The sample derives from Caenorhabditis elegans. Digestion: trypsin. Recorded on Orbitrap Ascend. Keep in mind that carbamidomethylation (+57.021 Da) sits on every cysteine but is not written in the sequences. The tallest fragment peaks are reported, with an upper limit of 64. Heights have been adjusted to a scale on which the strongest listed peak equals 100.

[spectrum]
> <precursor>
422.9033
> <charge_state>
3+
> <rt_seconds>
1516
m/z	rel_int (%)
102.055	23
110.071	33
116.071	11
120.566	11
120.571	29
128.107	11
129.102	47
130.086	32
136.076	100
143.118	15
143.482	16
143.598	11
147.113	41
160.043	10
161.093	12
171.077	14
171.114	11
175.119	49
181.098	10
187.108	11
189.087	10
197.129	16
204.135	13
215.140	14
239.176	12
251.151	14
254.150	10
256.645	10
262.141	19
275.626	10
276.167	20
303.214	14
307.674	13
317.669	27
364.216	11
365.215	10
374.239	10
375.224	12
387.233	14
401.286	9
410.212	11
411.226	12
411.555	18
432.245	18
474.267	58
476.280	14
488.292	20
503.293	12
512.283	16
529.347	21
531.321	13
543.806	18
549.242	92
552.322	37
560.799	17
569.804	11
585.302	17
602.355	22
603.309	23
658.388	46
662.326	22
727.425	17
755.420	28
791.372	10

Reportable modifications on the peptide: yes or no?
No, nothing to report.

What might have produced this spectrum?
1) YQRPPLHIDK | confident

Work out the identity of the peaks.
110.07 is imm H, 129.10 is y1-H2O, 130.09 is y1-NH3, 136.08 is imm Y, 147.11 is y1, 256.65 is y4(2+), 262.14 is y2, 375.22 is y3, 488.29 is y8(2+), 512.28 is y4, 543.81 is y9-NH3(2+), 552.32 is y9(2+), 560.80 is b9(2+), 727.43 is a6, 755.42 is b6